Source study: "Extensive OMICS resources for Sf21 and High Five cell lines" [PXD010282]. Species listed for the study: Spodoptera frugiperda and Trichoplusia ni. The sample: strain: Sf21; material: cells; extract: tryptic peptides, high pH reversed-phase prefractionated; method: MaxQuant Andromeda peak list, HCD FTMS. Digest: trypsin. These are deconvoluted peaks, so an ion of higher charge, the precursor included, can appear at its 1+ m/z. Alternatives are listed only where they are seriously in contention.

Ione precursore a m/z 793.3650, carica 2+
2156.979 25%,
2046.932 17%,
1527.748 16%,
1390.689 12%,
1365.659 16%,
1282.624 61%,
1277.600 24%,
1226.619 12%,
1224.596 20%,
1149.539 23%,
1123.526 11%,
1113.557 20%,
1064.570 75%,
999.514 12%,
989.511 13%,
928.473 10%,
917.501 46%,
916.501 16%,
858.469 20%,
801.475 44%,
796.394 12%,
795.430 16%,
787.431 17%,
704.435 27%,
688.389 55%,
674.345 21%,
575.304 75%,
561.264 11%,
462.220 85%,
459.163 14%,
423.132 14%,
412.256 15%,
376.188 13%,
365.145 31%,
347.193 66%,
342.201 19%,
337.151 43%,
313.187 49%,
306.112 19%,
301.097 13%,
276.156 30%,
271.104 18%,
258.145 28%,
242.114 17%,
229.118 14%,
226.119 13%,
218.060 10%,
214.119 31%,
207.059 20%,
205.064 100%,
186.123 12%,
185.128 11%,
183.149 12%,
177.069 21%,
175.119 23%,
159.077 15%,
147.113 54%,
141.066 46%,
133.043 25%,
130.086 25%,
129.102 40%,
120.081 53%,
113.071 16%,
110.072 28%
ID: M[Oxidation]GTGC[Carbamidomethyl]FDLLLDAEK
Match confidence: confident, 99%
Modified residues: oxidation on M1 and carbamidomethylation on C5; Chemical formula: C67H108N16O24S2; Calculated mass: 1584.7164 Da; Share of listed intensity explained: 49%; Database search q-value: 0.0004; Precursor neutral mass: 1584.715 Da
Explained peaks:
205.06	b2
462.22	y4
575.30	y5
347.19	y3
688.39	y6
147.11	y1
120.08	immonium F
141.07	b2-CH4SO
801.48	y7
129.10	y1-H2O
276.16	y2
258.15	y2-H2O
130.09	y1-NH3
133.04	immonium C(cam)
177.07	a2
342.20	internal DLL
306.11	b3
242.11	b3-CH4SO
916.50	y8
459.16	b5-CH4SO
423.13	internal C[Carbamidomethyl]FD
376.19	internal FDL